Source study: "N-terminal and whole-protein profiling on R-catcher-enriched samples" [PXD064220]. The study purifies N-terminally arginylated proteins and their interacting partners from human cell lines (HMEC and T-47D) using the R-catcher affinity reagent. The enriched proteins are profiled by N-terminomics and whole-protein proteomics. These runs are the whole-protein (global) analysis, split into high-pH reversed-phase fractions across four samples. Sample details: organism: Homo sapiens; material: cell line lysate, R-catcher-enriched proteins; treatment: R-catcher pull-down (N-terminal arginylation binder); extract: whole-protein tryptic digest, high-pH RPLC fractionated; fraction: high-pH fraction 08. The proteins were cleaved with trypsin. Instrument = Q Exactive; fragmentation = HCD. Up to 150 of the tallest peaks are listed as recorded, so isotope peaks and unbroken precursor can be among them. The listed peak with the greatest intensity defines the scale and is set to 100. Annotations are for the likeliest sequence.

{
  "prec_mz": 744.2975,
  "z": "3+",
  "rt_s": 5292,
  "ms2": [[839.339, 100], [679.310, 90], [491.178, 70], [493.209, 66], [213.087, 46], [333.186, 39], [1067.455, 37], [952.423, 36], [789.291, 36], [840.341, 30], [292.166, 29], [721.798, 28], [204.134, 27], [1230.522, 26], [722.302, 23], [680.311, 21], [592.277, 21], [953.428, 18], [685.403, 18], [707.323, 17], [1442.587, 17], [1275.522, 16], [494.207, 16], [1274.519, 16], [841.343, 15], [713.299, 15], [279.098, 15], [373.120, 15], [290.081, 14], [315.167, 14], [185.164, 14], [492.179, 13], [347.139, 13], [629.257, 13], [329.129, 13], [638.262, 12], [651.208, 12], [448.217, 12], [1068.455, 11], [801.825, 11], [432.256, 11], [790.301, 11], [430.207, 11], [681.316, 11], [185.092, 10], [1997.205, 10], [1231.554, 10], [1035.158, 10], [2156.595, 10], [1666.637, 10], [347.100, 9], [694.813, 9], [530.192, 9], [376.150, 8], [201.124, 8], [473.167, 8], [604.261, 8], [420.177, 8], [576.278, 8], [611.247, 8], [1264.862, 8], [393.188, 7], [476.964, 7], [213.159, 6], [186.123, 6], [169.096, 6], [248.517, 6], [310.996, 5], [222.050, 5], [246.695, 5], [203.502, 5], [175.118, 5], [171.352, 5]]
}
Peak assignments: 204.134 (y2 +GK), 493.209 (y4 +C(cam)E), 592.277 (y5 +V), 679.310 (y6 +S), 839.339 (y7 +C(cam)), 420.177 (y7++), 952.423 (y8 +L), 1067.455 (y9 +D), 1230.522 (y10 +Y), 1442.587 (y12 +PD), 721.798 (y12++), 801.825 (y13++ +C(cam)), 292.166 (b2 +YK), 530.192 (b4 +C(triox)S), 629.257 (b5 +V), 789.291 (b6 +C(cam)), 186.123 (y2-H2O), 315.167 (y3-H2O), 611.247 (b5-H2O), 185.092 (internal-PD-CO), 213.087 (internal-PD), 279.098 (internal-DY), 290.081 (internal-C(cam)E), 329.129 (internal-SVC(cam)-H2O), 347.100 (internal-C(cam)EG), 347.139 (internal-SVC(cam)), 373.120 (internal-C(cam)PD), 376.150 (internal-PDY), 491.178 (internal-PDYD), 604.261 (internal-PDYDL), 492.179 (internal-PDYD iso1), 680.311 (y6 iso1), 681.316 (y6 iso2), 722.302 (y12++ iso1), 790.301 (b6 iso1), 840.341 (y7 iso1), 841.343 (y7 iso2), 953.428 (y8 iso1), 1068.455 (y9 iso1)
Proposed peptides:
1) YKC(triox)SVC(cam)PDYDLC(cam)SVC(cam)EGK (prob. 0.85)
Intensity explained: 73%; Order taken from the database: Y1-K2, C3-S4, P7-D8, C15-E16, G17-K18